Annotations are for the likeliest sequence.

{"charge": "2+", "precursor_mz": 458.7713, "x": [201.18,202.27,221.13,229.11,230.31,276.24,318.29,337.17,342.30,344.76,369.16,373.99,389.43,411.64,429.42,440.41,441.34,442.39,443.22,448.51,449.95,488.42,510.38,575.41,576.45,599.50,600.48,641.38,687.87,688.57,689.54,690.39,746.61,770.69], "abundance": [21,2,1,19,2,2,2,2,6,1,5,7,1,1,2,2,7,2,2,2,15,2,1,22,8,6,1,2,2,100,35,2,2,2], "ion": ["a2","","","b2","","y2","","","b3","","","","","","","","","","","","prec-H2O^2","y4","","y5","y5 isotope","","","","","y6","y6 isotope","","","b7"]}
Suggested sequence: DILSVLEK, confident, 99%
Modifications: none; Theoretical neutral mass: 915.5277 Da; Error: +0.4 ppm; Share of listed intensity explained: 80%; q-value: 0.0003; Protein match: RuBisCO large subunit-binding protein subunit alpha, chloroplastic (SELMODRAFT_104038, D8RRA0); Precursor neutral mass: 915.528 Da

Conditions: Sampled organism(s): Selaginella moellendorffii. The enzyme used for digestion was trypsin. The peptides were measured on Orbitrap Fusion Lumos. Fragment tolerance: 0.5 m/z.